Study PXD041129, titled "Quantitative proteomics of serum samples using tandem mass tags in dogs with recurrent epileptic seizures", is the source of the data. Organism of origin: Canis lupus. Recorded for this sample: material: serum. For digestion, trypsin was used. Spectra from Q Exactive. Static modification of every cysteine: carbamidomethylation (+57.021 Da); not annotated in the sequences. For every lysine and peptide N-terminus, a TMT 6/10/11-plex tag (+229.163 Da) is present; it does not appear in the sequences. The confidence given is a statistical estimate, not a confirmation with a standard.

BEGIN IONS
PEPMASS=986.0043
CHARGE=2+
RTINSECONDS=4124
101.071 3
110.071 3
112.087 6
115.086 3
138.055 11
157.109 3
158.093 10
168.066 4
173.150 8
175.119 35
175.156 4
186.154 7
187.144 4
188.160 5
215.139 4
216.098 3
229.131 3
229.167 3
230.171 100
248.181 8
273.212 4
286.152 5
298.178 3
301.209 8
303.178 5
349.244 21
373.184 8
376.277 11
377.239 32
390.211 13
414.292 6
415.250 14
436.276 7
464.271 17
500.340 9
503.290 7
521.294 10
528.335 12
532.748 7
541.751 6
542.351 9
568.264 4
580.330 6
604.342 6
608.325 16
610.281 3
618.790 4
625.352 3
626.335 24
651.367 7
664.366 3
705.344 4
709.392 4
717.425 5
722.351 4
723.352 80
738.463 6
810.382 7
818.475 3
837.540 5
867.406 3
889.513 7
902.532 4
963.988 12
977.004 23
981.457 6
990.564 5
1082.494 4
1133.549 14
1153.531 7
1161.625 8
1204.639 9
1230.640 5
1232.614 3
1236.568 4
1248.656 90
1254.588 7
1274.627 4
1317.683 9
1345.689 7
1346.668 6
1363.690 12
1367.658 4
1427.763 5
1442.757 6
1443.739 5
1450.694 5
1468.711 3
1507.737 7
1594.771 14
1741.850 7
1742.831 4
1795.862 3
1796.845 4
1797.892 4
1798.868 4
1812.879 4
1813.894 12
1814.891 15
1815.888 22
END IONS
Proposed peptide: FSGSN[+0.9840]SGNTATLTISGAR
Assignment confidence: high
Modified residues: deamidation on N5; Calculated mass: 1969.9908 Da; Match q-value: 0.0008; Neutral mass: 1969.994 Da; Residues whose order the peaks leave open: G16-A17
Explained peaks: 112.087 (imm. R-NH3), 157.109 (y1-H2O), 158.093 (y1-NH3), 175.119 (y1), 187.144 (internal-TL-CO), 215.139 (internal-TL), 216.098 (internal-NT), 229.131 (y2-NH3), 230.171 (cleaved tag), 286.152 (y3-NH3), 303.178 (y3), 349.244 (a1), 373.184 (y4-NH3), 377.239 (b1), 390.211 (y4), 436.276 (a2), 464.271 (b2), 503.290 (y5), 521.294 (b3), 580.330 (a4), 604.342 (y6), 608.325 (b4), 705.344 (b5-H2O), 717.425 (y7), 723.352 (b5), 810.382 (b6), 818.475 (y8), 867.406 (b7), 889.513 (y9), 977.004 (precursor-H2O²⁺), 981.457 (b8), 990.564 (y10), 1082.494 (b9), 1153.531 (b10), 1161.625 (y12), 1230.640 (y13-H2O), 1236.568 (b11-H2O), 1248.656 (y13), 1254.588 (b11), 1346.668 (y14-NH3), 1363.690 (y14), 1367.658 (b12), 1468.711 (b13), 1507.737 (y16), 1594.771 (y17)